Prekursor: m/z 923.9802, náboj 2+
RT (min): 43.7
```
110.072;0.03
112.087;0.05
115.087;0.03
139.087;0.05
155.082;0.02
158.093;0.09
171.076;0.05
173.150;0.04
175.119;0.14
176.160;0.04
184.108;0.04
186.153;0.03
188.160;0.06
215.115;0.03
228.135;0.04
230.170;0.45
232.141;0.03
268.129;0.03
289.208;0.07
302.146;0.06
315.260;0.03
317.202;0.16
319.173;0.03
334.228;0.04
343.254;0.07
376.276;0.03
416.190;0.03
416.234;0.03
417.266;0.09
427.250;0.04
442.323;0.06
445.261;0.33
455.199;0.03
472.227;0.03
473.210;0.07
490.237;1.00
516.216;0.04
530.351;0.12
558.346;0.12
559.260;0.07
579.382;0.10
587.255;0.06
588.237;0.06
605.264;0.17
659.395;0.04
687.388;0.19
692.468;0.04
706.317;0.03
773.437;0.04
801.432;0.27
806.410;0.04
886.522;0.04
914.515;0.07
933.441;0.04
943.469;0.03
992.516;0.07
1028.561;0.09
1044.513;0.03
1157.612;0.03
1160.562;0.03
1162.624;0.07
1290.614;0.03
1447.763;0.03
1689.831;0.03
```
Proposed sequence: [TMT6plex]-SQIENINLTN[Deamidated]GNSGR
How sure: 99%
Explained intensity: 76% | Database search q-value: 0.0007 | From protein: Leiomodin-2 (Lmod2, Q3UHZ5) | Residues: 172-186 | Species: Mus musculus | Precursor neutral mass: 1845.946 Da
Fragment ions: y5 at 490.237; whole tag at 230.170; b2 at 445.261; b5 at 801.432; b4 at 687.388; y6 at 605.264; b1 at 317.202; y1 at 175.119; a3 at 530.351; b3 at 558.346; y1-NH3 at 158.093; a2 at 417.266; b7 at 1028.561; y5-NH3 at 473.210; a1 at 289.208; b6 at 914.515; y3-NH3 at 302.146; y6-NH3 at 588.237; y6-H2O at 587.255; immonium R-NH3 at 112.087; a6 at 886.522; a4 at 659.395; a5 at 773.437; int(NI) at 228.135; y9 at 933.441; b2-H2O at 427.250; y7 at 706.317; y4-NH3 at 416.190; y2 at 232.141; y3 at 319.173; y5-H2O at 472.227; y2-NH3 at 215.115; y11 at 1160.562

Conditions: The material is from Mus musculus. Experimental condition: material: skeletal muscle. Peptides were produced with trypsin as the protease. MS used: Q Exactive HF.